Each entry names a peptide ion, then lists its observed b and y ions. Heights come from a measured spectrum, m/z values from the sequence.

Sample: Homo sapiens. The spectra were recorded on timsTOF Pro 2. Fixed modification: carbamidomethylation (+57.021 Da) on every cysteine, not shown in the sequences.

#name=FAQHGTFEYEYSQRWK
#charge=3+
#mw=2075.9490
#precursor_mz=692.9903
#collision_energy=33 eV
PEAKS
219.113 / 523 = b2
347.171 / 190 = b3
352.696 / 729 = y5 2+
434.227 / 412 = y6 2+
489.293 / 824 = y3
498.749 / 539 = y7 2+
580.280 / 999 = y8 2+
617.352 / 412 = y4
642.299 / 587 = b6
704.384 / 793 = y5
718.336 / 491 = y10 2+
789.368 / 539 = b7
797.370 / 333 = y12 2+
865.900 / 936 = y13 2+
867.447 / 460 = y6
872.889 / 349 = b14 2+
918.410 / 602 = b8
965.929 / 888 = b15 2+
996.490 / 729 = y7
1081.474 / 412 = b9
1159.553 / 523 = y8
1210.516 / 396 = b10
1288.596 / 333 = y9

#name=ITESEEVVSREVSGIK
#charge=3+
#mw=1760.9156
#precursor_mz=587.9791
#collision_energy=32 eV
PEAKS
215.139 / 684 = b2
260.197 / 500 = y2
317.218 / 322 = y3
404.250 / 643 = y4
438.251 / 75 = y8 2+
487.785 / 520 = y9 2+
503.319 / 192 = y5
537.319 / 342 = y10 2+
601.841 / 390 = y11 2+
666.362 / 301 = y12 2+
709.878 / 999 = y13 2+
774.399 / 520 = y14 2+
788.462 / 212 = y7
824.923 / 575 = y15 2+
875.495 / 664 = y8
974.563 / 89 = y9
1073.631 / 376 = y10
1202.674 / 226 = y11
1331.717 / 68 = y12
1418.749 / 171 = y13
1502.733 / 240 = b14

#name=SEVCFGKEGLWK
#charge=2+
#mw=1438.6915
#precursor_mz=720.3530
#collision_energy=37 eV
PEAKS
217.082 / 183 = b2
333.192 / 649 = y2
446.276 / 999 = y3
476.181 / 200 = b4
503.298 / 383 = y4
623.249 / 766 = b5
632.340 / 466 = y5
760.435 / 616 = y6
817.457 / 716 = y7
964.525 / 633 = y8
994.430 / 383 = b9
1107.514 / 733 = b10
1124.556 / 766 = y9
1223.624 / 400 = y10

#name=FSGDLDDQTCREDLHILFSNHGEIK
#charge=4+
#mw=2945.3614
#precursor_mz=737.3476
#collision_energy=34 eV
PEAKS
235.108 / 999 = b2
260.197 / 261 = y2
407.156 / 348 = b4
446.261 / 261 = y4
520.240 / 271 = b5
583.320 / 315 = y5
697.363 / 304 = y6
704.391 / 434 = y12 2+
761.904 / 239 = y13 2+
770.304 / 825 = b13 2+
784.395 / 261 = y7
931.463 / 250 = y8
1008.460 / 434 = b17 2+
1044.547 / 749 = y9
1099.045 / 706 = y18 2+
1157.631 / 478 = y10
1214.072 / 500 = y20 2+
1294.690 / 109 = y11
1328.127 / 261 = y22 2+

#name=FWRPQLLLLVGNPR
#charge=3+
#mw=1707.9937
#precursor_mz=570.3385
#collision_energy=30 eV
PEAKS
334.155 / 333 = b2
386.215 / 916 = y3
443.236 / 999 = y4
542.305 / 430 = y5
655.389 / 139 = y6
662.400 / 319 = b11 2+
715.367 / 153 = b5
768.473 / 180 = y7
828.452 / 666 = b6
941.536 / 347 = b7
1054.620 / 153 = b8